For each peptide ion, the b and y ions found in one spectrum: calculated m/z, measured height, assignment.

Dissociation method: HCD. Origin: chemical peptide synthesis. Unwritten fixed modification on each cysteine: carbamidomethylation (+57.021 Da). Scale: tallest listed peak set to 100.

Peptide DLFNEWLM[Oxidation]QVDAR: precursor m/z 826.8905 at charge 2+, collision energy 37
175.119 18 y1
229.118 40 b2
246.156 100 y2
361.183 23 y3
376.187 8 b3
460.251 9 y4
490.230 3 b4
517.758 1 y8++
588.310 24 y5
619.272 11 b5
735.345 27 y6
805.352 2 b6
848.429 27 y7
918.436 1 b7
1034.509 21 y8
1163.551 5 y9
1277.594 6 y10

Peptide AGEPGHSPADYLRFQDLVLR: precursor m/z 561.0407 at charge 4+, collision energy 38
129.066 23 b2
175.119 40 y1
258.108 4 b3
288.203 10 y2
387.271 10 y3
500.355 43 y4
523.809 3 y8++
580.351 8 y9++
610.660 4 y15+++
615.382 4 y5
661.883 53 y10++
662.018 10 y17+++
719.396 21 y11++
754.915 12 y12++
803.441 100 y13++
846.957 66 y14++
890.509 13 y7
915.487 4 y15++
943.997 12 y16++

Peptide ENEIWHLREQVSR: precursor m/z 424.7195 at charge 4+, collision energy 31
175.119 8 y1
244.093 4 b2
262.151 10 y2
342.193 35 y8+++
361.219 4 y3
387.714 13 y6++
404.220 28 y9+++
405.182 23 b6++
441.914 4 y10+++
444.257 66 y7++
484.928 1 y11+++
489.278 3 y4
512.786 100 y8++
605.826 63 y9++
618.321 5 y5
662.368 10 y10++
726.889 1 y11++

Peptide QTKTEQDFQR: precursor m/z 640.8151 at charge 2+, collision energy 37
175.119 27 y1
230.114 4 b2
303.178 9 y2
416.196 4 b7++
450.246 52 y3
526.262 10 y8++
565.273 18 y4
576.786 4 y9++
588.299 1 b5
693.331 40 y5
822.374 48 y6
923.422 100 y7
1051.517 39 y8
1152.564 6 y9

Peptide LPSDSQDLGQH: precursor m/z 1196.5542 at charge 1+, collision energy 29
156.077 40 y1
284.135 8 y2
341.157 48 y3
413.203 13 b4
454.241 71 y4
500.235 8 b5
569.268 48 y5
628.294 10 b6
697.326 14 y6
743.321 100 b7
784.358 62 y7
856.405 55 b8
899.385 18 y8
913.426 18 b9
986.417 63 y9
1041.485 86 b10
1083.470 47 y10

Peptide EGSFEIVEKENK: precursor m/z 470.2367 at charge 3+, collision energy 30
147.113 16 y1
187.071 5 b2
259.650 5 y4++
261.156 38 y2
373.706 49 y6++
390.198 30 y3
421.172 2 b4
430.248 77 y7++
494.769 91 y8++
518.293 43 y4
568.303 67 y9++
611.819 19 y10++
640.330 14 y11++
647.336 83 y5
746.404 100 y6
859.488 34 y7
988.531 13 y8

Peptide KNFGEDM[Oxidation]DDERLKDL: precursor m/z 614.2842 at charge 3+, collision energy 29
132.102 39 y1
243.145 21 b2
247.129 50 y2
322.708 10 y5++
375.224 16 y3
387.229 100 y6++
390.214 13 b3
444.743 25 y7++
488.308 7 y4
575.774 17 y9++
576.278 31 b5
633.288 24 y10++
677.272 19 b11++
691.305 36 b6
726.320 49 y12++
733.814 18 b12++
773.452 21 y6
797.862 62 b13++
799.854 82 y13++
855.375 27 b14++
856.875 77 y14++
888.479 11 y7
953.367 13 b8
1003.505 15 y8
1068.394 34 b9

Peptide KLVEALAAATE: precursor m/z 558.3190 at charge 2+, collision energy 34
148.060 70 y1
242.186 4 b2
249.108 100 y2
320.145 5 y3
327.713 2 b6++
341.255 7 b3
363.231 9 b7++
391.182 1 y4
398.750 6 b8++
434.269 1 b9++
462.219 1 y5
470.297 4 b4
484.792 4 b10++
541.334 8 b5
575.304 1 y6
654.419 13 b6
725.456 25 b7
796.493 30 b8
867.530 22 b9
874.452 1 y9
968.578 3 b10